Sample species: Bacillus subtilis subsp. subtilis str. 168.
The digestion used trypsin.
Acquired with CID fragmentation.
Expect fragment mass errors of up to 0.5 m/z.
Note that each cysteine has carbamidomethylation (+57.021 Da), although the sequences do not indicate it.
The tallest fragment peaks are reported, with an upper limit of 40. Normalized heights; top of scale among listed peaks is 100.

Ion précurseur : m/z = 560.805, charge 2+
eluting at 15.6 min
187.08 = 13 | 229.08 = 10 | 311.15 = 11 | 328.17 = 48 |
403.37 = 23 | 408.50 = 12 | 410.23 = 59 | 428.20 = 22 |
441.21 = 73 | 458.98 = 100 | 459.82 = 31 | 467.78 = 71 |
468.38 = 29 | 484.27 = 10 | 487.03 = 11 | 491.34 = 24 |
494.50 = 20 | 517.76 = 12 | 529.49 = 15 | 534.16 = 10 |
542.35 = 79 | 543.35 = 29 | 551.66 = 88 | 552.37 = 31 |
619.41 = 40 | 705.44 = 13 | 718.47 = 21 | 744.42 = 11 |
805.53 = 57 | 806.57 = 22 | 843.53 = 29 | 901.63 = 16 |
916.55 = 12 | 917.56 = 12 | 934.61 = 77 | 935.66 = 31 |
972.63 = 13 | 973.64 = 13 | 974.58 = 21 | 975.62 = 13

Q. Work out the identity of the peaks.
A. 491.34: y4 | 619.41: y5 | 718.47: y6 | 805.53: y7 | 934.61: y8 | 467.78: y8^2 | 187.08: b2 | 744.42: b7 | 843.53: b8 | 974.58: b9 | 916.55: y8-H2O | 917.56: y8-NH3 | 484.27: b5-H2O | 403.37: b4 or y7^2 | 551.66: precursor-H2O^2 | 806.57: y7 isotope | 935.66: y8 isotope | 975.62: b9 isotope

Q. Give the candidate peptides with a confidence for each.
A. SVESVKNVMK
Confidence: 99%

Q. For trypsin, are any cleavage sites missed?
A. Yes; the enzyme missed 1, after K6.

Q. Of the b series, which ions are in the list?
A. b2, b7, b8 and b9.